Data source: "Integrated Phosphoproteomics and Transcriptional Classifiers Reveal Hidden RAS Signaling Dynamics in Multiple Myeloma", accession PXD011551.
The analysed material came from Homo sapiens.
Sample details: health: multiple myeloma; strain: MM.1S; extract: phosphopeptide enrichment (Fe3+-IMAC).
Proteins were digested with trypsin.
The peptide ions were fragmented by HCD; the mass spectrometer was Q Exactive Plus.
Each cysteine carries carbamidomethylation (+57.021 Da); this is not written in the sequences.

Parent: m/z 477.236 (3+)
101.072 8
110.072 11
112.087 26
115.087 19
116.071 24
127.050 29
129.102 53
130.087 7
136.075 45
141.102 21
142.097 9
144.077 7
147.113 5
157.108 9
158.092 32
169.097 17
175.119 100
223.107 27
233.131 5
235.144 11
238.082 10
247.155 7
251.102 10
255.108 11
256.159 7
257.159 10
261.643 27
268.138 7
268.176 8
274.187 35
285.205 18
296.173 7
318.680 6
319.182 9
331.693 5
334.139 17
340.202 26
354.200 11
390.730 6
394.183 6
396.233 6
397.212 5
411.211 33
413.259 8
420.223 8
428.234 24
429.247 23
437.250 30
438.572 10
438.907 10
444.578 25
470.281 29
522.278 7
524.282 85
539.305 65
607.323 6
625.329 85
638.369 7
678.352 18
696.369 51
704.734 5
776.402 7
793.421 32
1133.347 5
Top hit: S(ph)GQRKPATSYVR [99%]
Modifications: phosphorylation on S1
Elemental formula: C57H97N20O21P
Bonds covered: 8 of 11
From protein: Large ribosomal subunit protein eL28 (RPL28, P46779)
Taxon: Homo sapiens
Fragment matches:
101.072 imm. Q
112.087 imm. R-NH3
127.050 b2-H3PO4
136.075 imm. Y
141.102 int(PA-CO)
157.108 y1-H2O
158.092 y1-NH3
169.097 int(PA)
175.119 y1
223.107 int(SY-CO)
251.102 int(SY)
255.108 b3-H3PO4
257.159 y2-NH3
274.187 y2
285.205 int(RK)
318.680 b6-H3PO4++
354.200 b7-H3PO4++
394.183 b7-H2O++
397.212 y7++
411.211 b4-H3PO4
413.259 int(QRK)
420.223 y3-NH3
437.250 y3
444.578 p-H3PO4+++
470.281 int(GQRK)
524.282 y4
539.305 y9++
607.323 y5-H2O
625.329 y5
678.352 y6-H2O
696.369 y6
776.402 y7-NH3
793.421 y7